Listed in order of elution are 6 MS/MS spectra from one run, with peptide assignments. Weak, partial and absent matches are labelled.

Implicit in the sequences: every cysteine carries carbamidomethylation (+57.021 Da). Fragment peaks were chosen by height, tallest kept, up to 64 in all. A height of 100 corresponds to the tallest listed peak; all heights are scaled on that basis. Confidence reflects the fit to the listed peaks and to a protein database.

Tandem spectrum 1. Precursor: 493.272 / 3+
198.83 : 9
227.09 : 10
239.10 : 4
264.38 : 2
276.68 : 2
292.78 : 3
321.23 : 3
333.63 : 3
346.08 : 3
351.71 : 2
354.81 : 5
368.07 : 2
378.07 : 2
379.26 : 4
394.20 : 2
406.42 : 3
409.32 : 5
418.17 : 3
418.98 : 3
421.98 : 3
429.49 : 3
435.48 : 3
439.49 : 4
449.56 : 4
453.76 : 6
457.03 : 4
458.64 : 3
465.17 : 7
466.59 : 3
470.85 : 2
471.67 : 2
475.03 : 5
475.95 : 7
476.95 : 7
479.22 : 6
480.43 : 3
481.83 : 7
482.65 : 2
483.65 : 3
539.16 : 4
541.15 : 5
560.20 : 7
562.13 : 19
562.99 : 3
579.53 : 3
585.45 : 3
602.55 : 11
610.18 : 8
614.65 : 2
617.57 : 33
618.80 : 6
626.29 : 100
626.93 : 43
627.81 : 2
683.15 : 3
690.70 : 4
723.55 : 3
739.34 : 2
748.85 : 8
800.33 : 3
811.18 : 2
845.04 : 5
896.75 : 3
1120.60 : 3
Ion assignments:
626.29	y12^2
227.09	b2 +II
379.26	y3-18
617.57	y12-18^2
Plausible peptides:
1. IIGGQPVTADEHLK [doubtful]

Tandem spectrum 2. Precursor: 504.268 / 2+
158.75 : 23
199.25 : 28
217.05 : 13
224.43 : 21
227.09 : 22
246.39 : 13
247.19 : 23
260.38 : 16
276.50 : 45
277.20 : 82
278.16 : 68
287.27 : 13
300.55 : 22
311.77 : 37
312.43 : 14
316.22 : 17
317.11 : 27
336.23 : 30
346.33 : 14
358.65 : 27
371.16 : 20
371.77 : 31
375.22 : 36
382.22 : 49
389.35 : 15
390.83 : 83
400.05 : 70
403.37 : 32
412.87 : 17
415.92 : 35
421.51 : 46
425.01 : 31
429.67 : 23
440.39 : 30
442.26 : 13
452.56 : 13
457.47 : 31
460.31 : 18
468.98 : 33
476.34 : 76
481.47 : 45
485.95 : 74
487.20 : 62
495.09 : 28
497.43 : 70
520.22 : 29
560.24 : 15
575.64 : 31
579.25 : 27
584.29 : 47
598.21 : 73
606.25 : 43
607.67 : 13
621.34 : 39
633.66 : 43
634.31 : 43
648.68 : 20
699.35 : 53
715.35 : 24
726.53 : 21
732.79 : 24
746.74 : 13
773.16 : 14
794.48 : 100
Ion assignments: -
Plausible peptides: not identified

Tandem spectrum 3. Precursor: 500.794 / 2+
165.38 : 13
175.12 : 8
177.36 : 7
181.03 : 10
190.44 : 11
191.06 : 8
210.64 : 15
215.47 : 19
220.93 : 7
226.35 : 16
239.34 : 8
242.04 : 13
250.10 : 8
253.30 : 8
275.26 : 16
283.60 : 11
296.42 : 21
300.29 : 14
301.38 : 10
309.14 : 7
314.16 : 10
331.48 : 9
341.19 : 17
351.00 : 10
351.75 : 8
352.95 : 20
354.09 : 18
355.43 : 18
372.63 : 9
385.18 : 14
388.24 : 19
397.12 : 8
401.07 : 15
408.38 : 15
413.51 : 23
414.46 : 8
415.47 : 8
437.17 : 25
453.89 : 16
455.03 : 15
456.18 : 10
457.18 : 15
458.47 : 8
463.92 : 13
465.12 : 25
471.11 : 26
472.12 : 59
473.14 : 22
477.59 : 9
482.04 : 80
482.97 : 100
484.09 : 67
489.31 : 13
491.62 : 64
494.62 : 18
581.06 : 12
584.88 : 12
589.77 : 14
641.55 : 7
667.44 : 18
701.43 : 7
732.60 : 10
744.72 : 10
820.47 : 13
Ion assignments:
275.26	y2 +QK
242.04	b2 +KL
341.19	b3 +V
491.62	prec-18^2
Plausible peptides:
1. KLVAAENQK [doubtful]
2. KIGDDALIR [doubtful]
The evidence is split between these peptides.

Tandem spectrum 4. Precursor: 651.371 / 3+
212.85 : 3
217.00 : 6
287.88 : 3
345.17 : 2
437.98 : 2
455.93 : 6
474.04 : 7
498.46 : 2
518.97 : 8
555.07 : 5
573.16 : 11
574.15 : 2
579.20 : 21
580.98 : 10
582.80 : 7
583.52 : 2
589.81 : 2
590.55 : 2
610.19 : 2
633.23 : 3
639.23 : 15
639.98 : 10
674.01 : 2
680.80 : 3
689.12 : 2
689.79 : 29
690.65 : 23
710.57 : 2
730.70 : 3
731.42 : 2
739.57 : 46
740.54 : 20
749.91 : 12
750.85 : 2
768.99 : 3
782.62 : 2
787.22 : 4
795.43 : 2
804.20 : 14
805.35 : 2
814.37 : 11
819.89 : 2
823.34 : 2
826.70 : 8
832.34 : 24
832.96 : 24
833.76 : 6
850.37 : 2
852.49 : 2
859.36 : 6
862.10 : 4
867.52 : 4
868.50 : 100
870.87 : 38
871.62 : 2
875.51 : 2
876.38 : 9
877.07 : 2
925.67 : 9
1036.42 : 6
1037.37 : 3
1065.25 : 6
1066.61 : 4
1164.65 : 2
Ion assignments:
1036.42	y9
518.97	y9^2
1164.65	y10 +K
582.80	y10^2
639.23	y11^2 +I
689.79	y12^2 +T
739.57	y13^2 +V
804.20	y14^2 +E
832.34	y15^2 +G
868.50	y16^2 +A
925.67	y17^2 +D
217.00	b2 +TD
287.88	b3 +A
345.17	b4 +G
474.04	b5 +E
573.16	b6 +V
787.22	b8 +TI
852.49	b16^2
555.07	b6-18
579.20	y16^3 or y5-18
574.15	b6 13C
1037.37	y9 13C
Plausible peptides:
1. TDAGEVTIKPTQLVHLTK isolated at M+1 [fairly confident]
PTMs: none | Formula: C86H147N23O28 | Matched intensity: 56%

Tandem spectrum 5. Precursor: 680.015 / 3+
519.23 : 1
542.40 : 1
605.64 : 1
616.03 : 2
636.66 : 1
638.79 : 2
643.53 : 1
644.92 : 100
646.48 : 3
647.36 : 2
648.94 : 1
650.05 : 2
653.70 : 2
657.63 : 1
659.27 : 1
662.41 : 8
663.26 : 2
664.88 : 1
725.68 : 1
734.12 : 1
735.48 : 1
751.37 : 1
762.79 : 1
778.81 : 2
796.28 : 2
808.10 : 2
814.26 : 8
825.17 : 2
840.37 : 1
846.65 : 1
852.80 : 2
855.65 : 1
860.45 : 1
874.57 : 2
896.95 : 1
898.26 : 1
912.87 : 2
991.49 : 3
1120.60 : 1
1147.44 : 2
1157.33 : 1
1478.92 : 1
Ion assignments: -
Plausible peptides: unassigned

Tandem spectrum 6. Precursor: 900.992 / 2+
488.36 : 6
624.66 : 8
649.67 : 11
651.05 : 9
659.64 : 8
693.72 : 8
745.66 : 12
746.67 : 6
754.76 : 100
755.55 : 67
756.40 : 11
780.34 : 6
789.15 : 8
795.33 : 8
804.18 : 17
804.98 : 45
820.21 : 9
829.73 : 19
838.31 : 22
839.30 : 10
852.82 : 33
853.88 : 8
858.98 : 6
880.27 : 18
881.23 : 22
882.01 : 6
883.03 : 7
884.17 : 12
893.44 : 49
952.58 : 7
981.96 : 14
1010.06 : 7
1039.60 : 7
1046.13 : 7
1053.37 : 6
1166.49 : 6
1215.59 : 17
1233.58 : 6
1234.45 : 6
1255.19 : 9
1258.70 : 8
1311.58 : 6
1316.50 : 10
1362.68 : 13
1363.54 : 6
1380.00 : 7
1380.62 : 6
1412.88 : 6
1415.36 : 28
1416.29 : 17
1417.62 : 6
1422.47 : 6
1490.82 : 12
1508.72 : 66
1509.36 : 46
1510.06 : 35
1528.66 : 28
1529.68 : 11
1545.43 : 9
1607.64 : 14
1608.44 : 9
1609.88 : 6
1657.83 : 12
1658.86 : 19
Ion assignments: -
Plausible peptides: no confident match

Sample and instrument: The proteins were cleaved with trypsin. How were the spectra acquired? On LTQ Orbitrap, using CID. The fragment scans are low resolution (about ±0.5 m/z).